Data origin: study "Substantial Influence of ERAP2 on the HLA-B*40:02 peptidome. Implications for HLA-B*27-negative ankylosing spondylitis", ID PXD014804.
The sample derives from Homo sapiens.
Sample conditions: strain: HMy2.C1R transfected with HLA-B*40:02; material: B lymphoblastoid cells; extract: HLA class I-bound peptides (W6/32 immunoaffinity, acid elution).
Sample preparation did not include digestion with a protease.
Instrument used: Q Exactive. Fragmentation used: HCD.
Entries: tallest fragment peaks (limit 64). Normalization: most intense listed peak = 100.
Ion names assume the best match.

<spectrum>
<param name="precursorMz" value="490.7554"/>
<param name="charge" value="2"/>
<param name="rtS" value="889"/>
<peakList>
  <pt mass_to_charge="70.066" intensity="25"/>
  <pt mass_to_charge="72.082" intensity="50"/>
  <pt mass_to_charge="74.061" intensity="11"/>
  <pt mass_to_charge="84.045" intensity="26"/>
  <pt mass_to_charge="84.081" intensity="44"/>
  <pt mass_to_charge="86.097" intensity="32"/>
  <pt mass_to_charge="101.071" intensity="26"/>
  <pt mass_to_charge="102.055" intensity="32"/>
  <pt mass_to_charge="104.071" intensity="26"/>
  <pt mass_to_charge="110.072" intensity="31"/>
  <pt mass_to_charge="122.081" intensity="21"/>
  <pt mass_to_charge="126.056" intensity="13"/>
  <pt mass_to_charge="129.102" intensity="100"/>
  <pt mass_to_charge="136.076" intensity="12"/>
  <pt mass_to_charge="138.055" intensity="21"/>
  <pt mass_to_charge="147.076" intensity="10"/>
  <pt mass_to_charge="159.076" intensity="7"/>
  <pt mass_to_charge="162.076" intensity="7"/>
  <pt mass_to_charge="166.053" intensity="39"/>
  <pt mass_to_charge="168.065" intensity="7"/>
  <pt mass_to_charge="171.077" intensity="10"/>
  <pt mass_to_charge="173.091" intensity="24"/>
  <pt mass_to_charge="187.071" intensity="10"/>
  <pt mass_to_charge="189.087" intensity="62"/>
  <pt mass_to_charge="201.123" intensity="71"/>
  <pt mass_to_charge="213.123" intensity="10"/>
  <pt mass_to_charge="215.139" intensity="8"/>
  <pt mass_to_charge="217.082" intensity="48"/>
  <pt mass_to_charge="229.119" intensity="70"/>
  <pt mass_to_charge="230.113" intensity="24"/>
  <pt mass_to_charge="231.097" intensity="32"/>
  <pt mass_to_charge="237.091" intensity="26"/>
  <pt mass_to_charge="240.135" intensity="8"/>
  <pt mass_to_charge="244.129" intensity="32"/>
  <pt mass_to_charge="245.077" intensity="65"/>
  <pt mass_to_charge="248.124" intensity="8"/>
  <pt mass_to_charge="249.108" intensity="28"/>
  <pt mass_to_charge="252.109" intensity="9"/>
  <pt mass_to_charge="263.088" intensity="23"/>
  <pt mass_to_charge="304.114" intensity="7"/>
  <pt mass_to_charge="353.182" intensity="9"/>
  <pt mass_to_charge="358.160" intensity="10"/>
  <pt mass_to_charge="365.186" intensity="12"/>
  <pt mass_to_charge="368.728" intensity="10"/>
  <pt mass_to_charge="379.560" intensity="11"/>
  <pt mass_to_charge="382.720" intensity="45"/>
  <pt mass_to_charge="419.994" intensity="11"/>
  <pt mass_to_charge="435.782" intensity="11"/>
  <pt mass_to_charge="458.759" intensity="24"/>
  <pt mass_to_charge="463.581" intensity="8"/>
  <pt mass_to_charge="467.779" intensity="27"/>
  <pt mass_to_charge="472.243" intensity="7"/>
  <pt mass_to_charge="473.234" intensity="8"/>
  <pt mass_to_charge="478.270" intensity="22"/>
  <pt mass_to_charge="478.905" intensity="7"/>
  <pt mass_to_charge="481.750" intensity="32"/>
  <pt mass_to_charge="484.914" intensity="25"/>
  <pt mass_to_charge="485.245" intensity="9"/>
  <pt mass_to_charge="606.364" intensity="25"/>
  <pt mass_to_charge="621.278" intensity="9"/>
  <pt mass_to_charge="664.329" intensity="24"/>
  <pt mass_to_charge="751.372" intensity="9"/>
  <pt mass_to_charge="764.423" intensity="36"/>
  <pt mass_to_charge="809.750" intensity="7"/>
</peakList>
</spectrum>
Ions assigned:
- 166.053: y1
- 237.091: y2
- 365.186: y3
- 478.270: y4
- 606.364: y5
- 382.720: y7^2
- 217.082: b2
- 304.114: b3
- 173.091: y2-CH4SO
- 189.087: a2
- 458.759: parent-CH4SO^2
- 481.750: parent-H2O^2
- 84.045: imm E-H2O
- 84.081: imm K-NH3
- 86.097: imm L/I
- 102.055: imm E
Top candidate: SESAKIKAM(ox) [0.90]
Mods: oxidation on M9
Molecular formula: C40H73N11O15S
Calculated mass: 979.5008 Da
Error: -4.7 ppm
Matched intensity: 33%
Bond coverage: 7 of 8
From protein: Nipped-B-like protein (NIPBL, Q6KC79)
Location: 1243-1251
Order not fixed by the main ion series: S1-E2